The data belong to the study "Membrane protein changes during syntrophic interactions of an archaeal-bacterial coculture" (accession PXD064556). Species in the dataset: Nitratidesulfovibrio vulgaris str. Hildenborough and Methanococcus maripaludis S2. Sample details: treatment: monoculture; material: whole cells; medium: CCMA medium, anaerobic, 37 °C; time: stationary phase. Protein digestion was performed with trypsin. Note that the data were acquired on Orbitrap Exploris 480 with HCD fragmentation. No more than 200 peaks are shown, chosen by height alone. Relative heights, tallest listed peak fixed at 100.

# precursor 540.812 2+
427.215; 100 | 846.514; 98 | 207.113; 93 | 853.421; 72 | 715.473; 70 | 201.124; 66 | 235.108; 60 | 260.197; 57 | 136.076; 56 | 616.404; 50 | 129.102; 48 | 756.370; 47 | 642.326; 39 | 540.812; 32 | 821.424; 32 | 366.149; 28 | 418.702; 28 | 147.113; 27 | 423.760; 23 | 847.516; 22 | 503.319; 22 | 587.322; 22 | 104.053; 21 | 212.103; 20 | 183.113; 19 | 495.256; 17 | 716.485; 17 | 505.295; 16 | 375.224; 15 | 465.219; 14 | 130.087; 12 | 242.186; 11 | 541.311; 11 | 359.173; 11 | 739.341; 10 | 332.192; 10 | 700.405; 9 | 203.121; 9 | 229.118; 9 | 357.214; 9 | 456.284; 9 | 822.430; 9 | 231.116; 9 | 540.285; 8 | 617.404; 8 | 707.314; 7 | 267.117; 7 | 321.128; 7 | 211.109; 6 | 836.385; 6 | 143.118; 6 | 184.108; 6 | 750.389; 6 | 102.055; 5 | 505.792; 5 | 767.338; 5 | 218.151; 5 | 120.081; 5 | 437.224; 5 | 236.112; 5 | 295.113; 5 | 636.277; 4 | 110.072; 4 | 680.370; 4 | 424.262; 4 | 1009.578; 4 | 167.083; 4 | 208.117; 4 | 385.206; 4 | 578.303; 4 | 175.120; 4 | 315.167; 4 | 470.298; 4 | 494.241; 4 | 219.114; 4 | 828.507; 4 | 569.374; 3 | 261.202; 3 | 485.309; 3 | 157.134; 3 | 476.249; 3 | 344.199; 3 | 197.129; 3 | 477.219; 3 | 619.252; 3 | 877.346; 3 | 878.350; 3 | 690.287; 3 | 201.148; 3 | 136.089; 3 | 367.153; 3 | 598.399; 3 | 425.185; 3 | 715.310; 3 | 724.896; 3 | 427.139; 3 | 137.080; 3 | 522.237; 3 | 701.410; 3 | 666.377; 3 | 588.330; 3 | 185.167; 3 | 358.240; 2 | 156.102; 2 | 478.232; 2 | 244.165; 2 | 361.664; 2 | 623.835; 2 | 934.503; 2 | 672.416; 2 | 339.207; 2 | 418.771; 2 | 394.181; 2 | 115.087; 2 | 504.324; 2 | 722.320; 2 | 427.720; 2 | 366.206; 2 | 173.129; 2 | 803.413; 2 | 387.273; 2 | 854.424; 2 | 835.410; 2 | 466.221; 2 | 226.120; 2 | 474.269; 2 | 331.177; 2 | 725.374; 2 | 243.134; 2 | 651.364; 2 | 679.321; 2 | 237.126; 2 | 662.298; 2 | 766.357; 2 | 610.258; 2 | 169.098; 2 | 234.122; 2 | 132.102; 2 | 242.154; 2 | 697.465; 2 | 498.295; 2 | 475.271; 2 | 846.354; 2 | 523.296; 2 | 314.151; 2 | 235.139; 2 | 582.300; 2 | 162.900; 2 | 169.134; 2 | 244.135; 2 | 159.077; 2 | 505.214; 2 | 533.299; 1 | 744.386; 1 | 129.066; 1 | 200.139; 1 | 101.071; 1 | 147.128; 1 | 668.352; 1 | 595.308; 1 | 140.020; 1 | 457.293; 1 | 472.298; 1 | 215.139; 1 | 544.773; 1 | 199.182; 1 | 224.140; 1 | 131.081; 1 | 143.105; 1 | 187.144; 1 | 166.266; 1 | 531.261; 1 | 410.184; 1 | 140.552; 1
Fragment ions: [(147.11, "y(1) +K"), (260.20, "y(2) +L"), (375.22, "y(3) +D"), (503.32, "y(4) +K"), (616.40, "y(5) +I"), (715.47, "y(6) +V"), (358.24, "y(6)++"), (846.51, "y(7) +M"), (423.76, "y(7)++"), (1009.58, "y(8) +Y"), (505.30, "y(8)++"), (235.11, "b(2) +AY"), (366.15, "b(3) +M"), (465.22, "b(4) +V"), (578.30, "b(5) +I"), (821.42, "b(7) +KD"), (934.50, "b(8) +L"), (129.10, "y(1)-H2O"), (130.09, "y(1)-NH3"), (242.19, "y(2)-H2O"), (357.21, "y(3)-H2O"), (485.31, "y(4)-H2O"), (598.40, "y(5)-H2O"), (697.47, "y(6)-H2O"), (828.51, "y(7)-H2O"), (803.41, "b(7)-H2O"), (207.11, "a(2)"), (437.22, "a(4)"), (540.81, "prec++"), (203.12, "int(MV-CO)"), (231.12, "int(MV)"), (267.12, "int(YM-CO)"), (295.11, "int(YM)"), (344.20, "int(MVI)"), (394.18, "int(YMV)"), (456.28, "int(VIKD)"), (470.30, "int(IKDL)"), (472.30, "int(MVIK)"), (104.05, "imm M"), (136.08, "imm Y"), (137.08, "imm Y M+1"), (208.12, "a(2) M+1"), (236.11, "b(2) M+1"), (261.20, "y(2) M+1"), (367.15, "b(3) M+1"), (424.26, "y(7)++ M+1"), (466.22, "b(4) M+1"), (504.32, "y(4) M+1"), (505.79, "y(8)++ M+1"), (541.31, "prec++ M+1"), (617.40, "y(5) M+1"), (822.43, "b(7) M+1"), (847.52, "y(7) M+1")]
Peptide call: AYMVIKDLK
How sure: toss-up, 50%
Not ruled out: AYMVLKDLK (toss-up, 50%)
Probable co-eluting peptide: EVPNFYNAK, charge 2, m/z 541.27; its peaks: y(2) 218.15, b(2) 229.12, y(3) 332.19, y(4) 495.26, y(5) 642.33, y(6) 756.37, y(7) 853.42